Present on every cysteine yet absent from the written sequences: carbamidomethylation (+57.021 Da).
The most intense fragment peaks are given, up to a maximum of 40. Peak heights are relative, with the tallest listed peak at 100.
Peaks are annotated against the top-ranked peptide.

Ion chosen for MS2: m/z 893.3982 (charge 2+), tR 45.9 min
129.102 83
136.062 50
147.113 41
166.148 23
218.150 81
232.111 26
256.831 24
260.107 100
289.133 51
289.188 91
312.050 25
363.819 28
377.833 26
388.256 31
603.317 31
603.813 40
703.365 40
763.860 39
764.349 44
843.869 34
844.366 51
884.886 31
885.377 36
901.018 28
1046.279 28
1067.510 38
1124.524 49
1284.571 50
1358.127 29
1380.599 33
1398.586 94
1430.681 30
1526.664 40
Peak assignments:
m/z 147.113: y1 +K
m/z 218.150: y2 +A
m/z 289.188: y3 +A
m/z 388.256: y4 +V
m/z 703.365: y7 +GEE
m/z 1067.510: y10 +SYN
m/z 1124.524: y11 +G
m/z 1284.571: y12 +C
m/z 1398.586: y13 +N
m/z 763.860: y14++ +K
m/z 843.869: y15++ +C
m/z 260.107: b2 +VC
m/z 129.102: y1-H2O
m/z 1380.599: y13-H2O
m/z 232.111: a2
m/z 884.886: precursor-NH3++
m/z 289.133: int(CK)
m/z 844.366: y15++ isotope
Best candidate: VCKNCGSYNGEEVAAK - 99%
Chemical formula: C72H116N22O27S2
Monoisotopic mass: 1784.7822 Da
Backbone bonds with an ion: 11 of 15
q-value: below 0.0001
From protein: Large ribosomal subunit protein bL32 (rpmF, P66209)
Taxon: Staphylococcus aureus
Observed mass: 1784.782 Da
Stretches of unproven order: S7-N9, G10-E12

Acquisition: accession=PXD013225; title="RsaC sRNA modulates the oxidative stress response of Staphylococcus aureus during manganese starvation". Sample organism: Staphylococcus aureus. Experimental condition: material: cytoplasmic proteins; method: label-free nanoLC-MS/MS. Digested with trypsin.